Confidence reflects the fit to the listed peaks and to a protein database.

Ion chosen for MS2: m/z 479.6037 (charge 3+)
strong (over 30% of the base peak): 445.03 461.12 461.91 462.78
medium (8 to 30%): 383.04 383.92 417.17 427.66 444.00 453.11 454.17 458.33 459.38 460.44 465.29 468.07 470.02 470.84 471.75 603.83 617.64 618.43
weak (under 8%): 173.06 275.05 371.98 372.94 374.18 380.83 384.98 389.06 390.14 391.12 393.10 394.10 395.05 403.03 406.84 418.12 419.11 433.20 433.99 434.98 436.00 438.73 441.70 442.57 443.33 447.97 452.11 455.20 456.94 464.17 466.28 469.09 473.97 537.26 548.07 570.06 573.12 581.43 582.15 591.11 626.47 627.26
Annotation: 275.05 = y2 +KK; 390.14 = y3 +D; 461.12 = y4 +A; 445.03 = b7^2+
Peptide call: (cam)-KAVIFC(cam)LSADKK (confidence 80%); or K(cam)AVIFC(cam)LSADKK (confidence 5%); or another sequence or form (confidence 15%)
Positional isomers that this scan does not fully resolve.
Measured neutral mass: 1435.789 Da

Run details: Digestion of the proteins employed trypsin. The experiment used CID for fragmentation. Fragments were measured at unit resolution, so match them within 0.5 m/z.